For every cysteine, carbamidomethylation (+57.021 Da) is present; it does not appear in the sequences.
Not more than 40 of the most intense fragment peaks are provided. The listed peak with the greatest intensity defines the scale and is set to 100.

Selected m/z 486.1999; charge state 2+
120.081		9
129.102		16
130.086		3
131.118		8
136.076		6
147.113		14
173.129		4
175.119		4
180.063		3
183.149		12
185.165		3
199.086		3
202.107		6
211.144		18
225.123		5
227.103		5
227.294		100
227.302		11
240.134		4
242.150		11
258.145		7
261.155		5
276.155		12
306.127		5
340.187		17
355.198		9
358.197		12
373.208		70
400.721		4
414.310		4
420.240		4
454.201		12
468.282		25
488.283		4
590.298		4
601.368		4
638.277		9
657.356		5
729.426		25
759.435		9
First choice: M[Oxidation]WFDDNK
Estimated probability: 0.90
PTMs: oxidation on M1
Molecular formula: C43H58N10O14S
Precursor error: -0.2 ppm
Matched intensity: 15%
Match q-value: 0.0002
Order taken from the database: M1-W2, F3-D5
Explained peaks: Imm-F 120.081 | y1-H2O 129.102 | y1-NH3 130.086 | y1 147.113 | y2 261.155 | a2 306.127 | precursor-CH4SO++ 454.201 | y5 638.277

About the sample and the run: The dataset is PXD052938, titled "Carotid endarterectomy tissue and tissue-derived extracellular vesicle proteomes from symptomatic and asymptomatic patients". The biological material was derived from Homo sapiens. Protease for the digest: trypsin. Acquisition details: instrument Orbitrap Exploris 480, fragmentation HCD.